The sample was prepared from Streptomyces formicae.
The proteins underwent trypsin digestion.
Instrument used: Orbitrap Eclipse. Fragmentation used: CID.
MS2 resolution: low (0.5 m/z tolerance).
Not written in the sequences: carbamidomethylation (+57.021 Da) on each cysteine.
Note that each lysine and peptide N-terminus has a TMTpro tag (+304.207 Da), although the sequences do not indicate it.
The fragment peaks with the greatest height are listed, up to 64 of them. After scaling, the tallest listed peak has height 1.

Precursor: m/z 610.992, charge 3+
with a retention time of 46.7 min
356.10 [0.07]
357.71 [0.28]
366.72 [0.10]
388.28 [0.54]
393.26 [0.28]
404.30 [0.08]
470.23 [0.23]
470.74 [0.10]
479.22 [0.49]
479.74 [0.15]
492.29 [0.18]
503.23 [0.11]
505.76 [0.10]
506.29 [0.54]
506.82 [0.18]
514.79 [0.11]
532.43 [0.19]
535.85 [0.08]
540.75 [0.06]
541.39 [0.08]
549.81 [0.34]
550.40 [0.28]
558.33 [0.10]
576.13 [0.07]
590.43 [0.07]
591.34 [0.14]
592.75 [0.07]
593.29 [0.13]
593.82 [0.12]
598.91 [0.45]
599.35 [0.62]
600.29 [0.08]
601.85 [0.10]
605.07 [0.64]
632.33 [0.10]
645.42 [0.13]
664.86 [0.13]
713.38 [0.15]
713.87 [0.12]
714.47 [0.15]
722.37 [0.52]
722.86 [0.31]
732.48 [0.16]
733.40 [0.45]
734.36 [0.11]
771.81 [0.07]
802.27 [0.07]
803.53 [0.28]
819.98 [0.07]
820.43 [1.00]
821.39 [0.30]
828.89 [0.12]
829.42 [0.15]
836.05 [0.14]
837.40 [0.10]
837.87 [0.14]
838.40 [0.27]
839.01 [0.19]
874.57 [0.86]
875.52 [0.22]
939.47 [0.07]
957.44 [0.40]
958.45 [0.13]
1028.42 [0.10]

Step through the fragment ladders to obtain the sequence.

Given a precursor m/z of 610.992 and a charge of 3+, the neutral mass equals 1829.954 Da.

y series from the C-terminal end, starting value H2O + H+ (19.018):
y? 388.28: +369.26 = an open gap
y? 503.23: +114.95 = D
y? 632.33: +129.10 = E
y? 733.40: +101.07 = T
y? 820.43: +87.03 = S
y? 957.44: +137.01 = H
y? 1028.42: +70.98 = A
The last y ion falls 802.54 short of MH+, which corresponds to an open gap

b ladder as read from the N-terminus, with a proton (1.007) as the base:
b1 404.30: +403.29 = V with the terminal +304.21
b2 532.43: +128.13 = Q
b3 645.42: +112.99 = L/I
b4 732.48: +87.06 = S
b5 803.53: +71.05 = A
b6 874.57: +71.04 = A

Partial sequence: VQLSAAHSTED[gap 369.26]. L is written for L/I.

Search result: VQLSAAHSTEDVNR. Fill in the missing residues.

VNR accounts for the 369.26 gap (calc. 369.212).
Calculated mass 1829.956 Da; observed 1829.954 Da.

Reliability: firm
What each peak is: 388.28 = y3; 503.23 = y4; 632.33 = y5; 733.40 = y6; 820.43 = y7; 957.44 = y8; 479.22 = y8++; 1028.42 = y9; 514.79 = y9++; 593.82 = y11++; 404.30 = b1; 532.43 = b2; 645.42 = b3; 732.48 = b4; 803.53 = b5; 874.57 = b6; 506.29 = b7++; 549.81 = b8++; 664.86 = b10++; 722.37 = b11++; 771.81 = b12++; 829.42 = b13++; 939.47 = y8-H2O; 591.34 = b9-H2O++; 713.38 = b11-H2O++; 819.98 = b13-H2O++; 605.07 = p-H2O+++; 734.36 = y6 13C; 821.39 = y7 13C; 875.52 = b6 13C; 958.45 = y8 13C